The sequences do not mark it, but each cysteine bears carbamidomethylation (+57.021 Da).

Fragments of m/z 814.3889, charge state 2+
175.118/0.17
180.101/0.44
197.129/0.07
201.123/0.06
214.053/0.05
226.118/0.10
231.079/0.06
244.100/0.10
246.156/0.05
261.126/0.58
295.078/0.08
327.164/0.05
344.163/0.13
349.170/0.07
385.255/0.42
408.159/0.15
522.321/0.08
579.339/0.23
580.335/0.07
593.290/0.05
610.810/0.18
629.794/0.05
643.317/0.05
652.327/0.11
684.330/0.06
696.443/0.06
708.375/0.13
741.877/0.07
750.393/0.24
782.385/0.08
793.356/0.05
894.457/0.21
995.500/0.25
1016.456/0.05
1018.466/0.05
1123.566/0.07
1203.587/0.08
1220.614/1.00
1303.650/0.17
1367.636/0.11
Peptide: IM(+15.99)M(+15.99)PQTWEGHPLR (0.99)
Modified residues: oxidation on M2 and oxidation on M3 | Molecular formula: C71H110N20O20S2 | Mass error: -0.9 ppm | Intensity explained: 74% | Bonds covered: 10 of 12 | Precursor neutral mass: 1626.763 Da | Order not shown by the fragments: I1-M2, P11-L12
Peak labels: y1 (175.118) | y3 (385.255) | y4 (522.321) | y5 (579.339) | y6 (708.375) | y7 (894.457) | y8 (995.500) | y9 (1123.566) | y10 (1220.614) | y10^2+ (610.810) | y11 (1367.636) | y11^2+ (684.330) | b2 (261.126) | b3 (408.159) | y10-NH3 (1203.587) | y11-CH4SO (1303.650) | y11-CH4SO^2+ (652.327) | b2-CH4SO (197.129) | b3-CH4SO (344.163) | precursor-CH4SO^2+ (782.385) | int(PQ) (226.118) | int(M(+15.99)M(+15.99)) (295.078) | int(PQT) (327.164)

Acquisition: Proteins were proteolysed with trypsin. Instrument used: Q Exactive. Fragmentation used: HCD.